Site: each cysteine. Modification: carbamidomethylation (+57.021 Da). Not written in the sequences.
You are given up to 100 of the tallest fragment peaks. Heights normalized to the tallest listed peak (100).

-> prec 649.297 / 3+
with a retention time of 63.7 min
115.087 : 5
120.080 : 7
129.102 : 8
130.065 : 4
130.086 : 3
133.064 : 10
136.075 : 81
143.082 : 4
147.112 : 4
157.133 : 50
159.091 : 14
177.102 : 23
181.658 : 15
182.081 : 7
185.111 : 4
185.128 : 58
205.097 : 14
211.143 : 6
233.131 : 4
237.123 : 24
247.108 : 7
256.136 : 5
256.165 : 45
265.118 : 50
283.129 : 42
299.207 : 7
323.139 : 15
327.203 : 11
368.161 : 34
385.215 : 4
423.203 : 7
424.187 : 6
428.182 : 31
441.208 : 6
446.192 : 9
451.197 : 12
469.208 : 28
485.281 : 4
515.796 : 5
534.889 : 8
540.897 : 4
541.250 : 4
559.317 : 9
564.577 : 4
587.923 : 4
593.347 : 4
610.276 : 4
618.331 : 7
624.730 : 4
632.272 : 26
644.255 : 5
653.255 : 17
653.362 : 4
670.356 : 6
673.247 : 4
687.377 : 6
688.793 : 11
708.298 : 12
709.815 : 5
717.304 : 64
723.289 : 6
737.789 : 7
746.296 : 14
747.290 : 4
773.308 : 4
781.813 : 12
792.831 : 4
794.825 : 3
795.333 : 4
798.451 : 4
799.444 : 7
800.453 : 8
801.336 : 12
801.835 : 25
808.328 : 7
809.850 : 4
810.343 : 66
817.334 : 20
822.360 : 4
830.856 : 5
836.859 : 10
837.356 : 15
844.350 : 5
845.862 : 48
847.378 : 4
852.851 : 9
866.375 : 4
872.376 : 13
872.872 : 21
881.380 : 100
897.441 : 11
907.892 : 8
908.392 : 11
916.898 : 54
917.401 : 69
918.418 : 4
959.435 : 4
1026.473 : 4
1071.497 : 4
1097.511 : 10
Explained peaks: y1 147.112, y5 559.317, y6 687.377, y13^2 688.793, y14^2 717.304, y15^2 810.343, y16^2 845.862, y17^2 881.380, y17^3 587.923, y18^2 916.898, b2 185.128, b3 256.165, b4 327.203, y1-18 129.102, y1-17 130.086, y6-17 670.356, y14-18^2 708.298, y15-18^2 801.336, y15-17^2 801.835, y16-18^2 836.859, y17-18^2 872.376, y17-17^2 872.872, y18-18^2 907.892, y18-17^2 908.392, a2 157.133, a4 299.207, internal AA-28 115.087, internal AA 143.082, imm Y 136.075, imm W 159.091, y16-18^2 M+1 837.356, y18^2 M+1 917.401
Peptide candidates: {"LAAAWGGSGSEAYQGVQQK and a calcium ion in place of two protons (+37.947 Da), position not fixed by the fragments": "90%"}
From protein: 6 kDa early secretory antigenic target (esxA, P9WNK7)

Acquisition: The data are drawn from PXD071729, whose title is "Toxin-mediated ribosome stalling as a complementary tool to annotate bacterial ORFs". The sample under study is from Mycobacterium tuberculosis H37Rv. Cultures induced with anhydrotetracycline 36 h, labelled with azidohomoalanine 12 h; newly synthesized proteins captured on alkyne click-chemistry resin, on-column trypsin digestion; label-free LC-MS/MS on Orbitrap Eclipse. Proteins were digested with trypsin. Instrument used: Orbitrap Eclipse.